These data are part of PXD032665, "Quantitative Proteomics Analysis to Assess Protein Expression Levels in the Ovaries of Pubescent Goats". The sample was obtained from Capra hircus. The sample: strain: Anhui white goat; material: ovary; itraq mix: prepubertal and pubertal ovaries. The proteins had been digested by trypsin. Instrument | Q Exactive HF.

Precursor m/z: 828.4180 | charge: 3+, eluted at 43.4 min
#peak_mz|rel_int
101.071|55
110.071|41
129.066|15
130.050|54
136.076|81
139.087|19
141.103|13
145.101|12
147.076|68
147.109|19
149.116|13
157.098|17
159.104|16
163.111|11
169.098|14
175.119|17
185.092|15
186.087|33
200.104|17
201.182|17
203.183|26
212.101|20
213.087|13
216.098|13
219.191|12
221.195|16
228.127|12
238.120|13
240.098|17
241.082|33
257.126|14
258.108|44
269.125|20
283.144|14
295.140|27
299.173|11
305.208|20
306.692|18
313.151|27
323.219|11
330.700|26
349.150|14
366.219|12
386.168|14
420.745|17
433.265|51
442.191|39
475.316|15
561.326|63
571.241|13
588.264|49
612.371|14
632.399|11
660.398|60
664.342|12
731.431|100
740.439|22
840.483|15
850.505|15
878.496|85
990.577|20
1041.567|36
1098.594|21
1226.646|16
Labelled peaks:
Q immonium	101.071
y1-H2O	129.066
y1-NH3	130.050
Y immonium	136.076
AP-CO internal	141.103
y1	147.076
PS-CO internal	157.098
AP internal	169.098
PS internal	185.092
GQ internal	186.087
QA internal	200.104
SQ internal	216.098
GQA internal	257.126
y2-H2O	258.108
PSQ-H2O internal	295.140
QVA internal	299.173
PSQ internal	313.151
YGQ internal	349.150
y3-H2O	386.168
b1	433.265
PSQE internal	442.191
b2	561.326
y5-NH3	571.241
y5	588.264
a3	632.399
b3	660.398
b4	731.431
a5	850.505
b5	878.496
b6	1041.567
b7	1098.594
b8	1226.646
Assignment: [+304.2054]-QQVAFYGQTLGQAQAPSQEQ
Certainty: very strong
Molecular formula: C101[13C]7H167N30[15N]O36 | Calculated monoisotopic mass: 2482.2395 Da | Precursor error: -3.0 ppm | Share of listed intensity explained: 66% | Cleavages seen: 10 of 19 | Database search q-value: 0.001 | Observed mass: 2482.232 Da | Order taken from the database: T9-A15, P16-E19